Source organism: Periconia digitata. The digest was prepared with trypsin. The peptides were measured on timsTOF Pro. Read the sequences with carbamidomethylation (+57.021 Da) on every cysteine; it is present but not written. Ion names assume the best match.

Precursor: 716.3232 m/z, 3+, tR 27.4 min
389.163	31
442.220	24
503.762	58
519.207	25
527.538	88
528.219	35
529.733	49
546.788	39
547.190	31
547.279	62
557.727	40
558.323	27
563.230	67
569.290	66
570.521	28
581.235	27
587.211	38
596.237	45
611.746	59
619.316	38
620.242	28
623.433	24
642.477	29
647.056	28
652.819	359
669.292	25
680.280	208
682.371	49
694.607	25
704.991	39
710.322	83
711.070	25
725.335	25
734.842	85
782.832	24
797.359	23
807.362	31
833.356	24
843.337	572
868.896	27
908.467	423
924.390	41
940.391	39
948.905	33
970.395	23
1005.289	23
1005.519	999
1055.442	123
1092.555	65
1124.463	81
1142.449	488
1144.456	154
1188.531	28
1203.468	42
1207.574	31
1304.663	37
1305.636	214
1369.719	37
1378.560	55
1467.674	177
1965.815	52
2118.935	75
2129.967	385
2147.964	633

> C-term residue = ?
Lysine [K].

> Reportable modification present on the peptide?
No, none.

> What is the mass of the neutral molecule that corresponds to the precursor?
Evaluating 3 × (m/z − 1.00728) gives 2145.948 Da.

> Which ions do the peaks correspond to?
569.290: y_5; 682.371: y_6; 908.467: y_8; 1005.519: y_9; 1092.555: y_10; 546.788: y_10^2; 1207.574: y_11; 652.819: y_12^2; 1467.674: y_13; 868.896: y_16^2; 948.905: y_17^2; 680.280: b_6; 843.337: b_7; 940.391: b_8; 1055.442: b_9; 528.219: b_9^2; 1142.449: b_10; 833.356: b_15^2; 725.335: y_13-H2O^2; 519.207: b_9-H2O^2; 1124.463: b_10-H2O; 710.322: parent-H2O^3

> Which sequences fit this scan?
IHCGPDYPDSPPEISFTSK
Conf.: near certain, 99%

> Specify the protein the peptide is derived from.
UBC core domain-containing protein (PDIGIT_LOCUS803, A0A9W4U1N5), residues 63 to 81.

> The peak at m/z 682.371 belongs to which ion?
That peak, m/z 682.371, is y_6: the last 6 residues (ISFTSK), charge 1+.

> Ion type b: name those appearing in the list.
b6, b7, b8, b9, b10 and b15.